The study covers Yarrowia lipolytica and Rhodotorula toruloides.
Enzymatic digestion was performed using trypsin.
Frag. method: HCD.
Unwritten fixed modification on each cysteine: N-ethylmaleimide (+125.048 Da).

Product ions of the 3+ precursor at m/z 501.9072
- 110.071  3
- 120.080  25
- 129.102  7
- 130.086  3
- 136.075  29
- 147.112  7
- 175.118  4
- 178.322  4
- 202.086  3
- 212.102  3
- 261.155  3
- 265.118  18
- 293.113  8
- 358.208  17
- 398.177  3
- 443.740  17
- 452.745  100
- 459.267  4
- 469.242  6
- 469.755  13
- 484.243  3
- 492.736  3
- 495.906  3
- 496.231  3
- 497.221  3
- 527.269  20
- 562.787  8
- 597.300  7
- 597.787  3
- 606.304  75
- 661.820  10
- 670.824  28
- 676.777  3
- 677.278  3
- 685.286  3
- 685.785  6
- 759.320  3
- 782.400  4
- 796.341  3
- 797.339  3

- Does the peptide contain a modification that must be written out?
  Yes, report deamidation on N5.

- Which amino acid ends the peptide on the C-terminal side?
  R, arginine.

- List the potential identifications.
  YESAN(+0.98)RHWGGGIR (prob. 99%)

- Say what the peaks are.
  y1	175.118
y5	459.267
y7	782.400
y8^2+	469.755
y9^2+	527.269
y10^2+	562.787
y11^2+	606.304
y12^2+	670.824
b2	293.113
y11-18^2+	597.300
y11-17^2+	597.787
y12-18^2+	661.820
a2	265.118
p-18^3+	495.906
p-17^3+	496.231
imm H	110.071
imm Y	136.075

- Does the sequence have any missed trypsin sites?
  1 in total, after R6.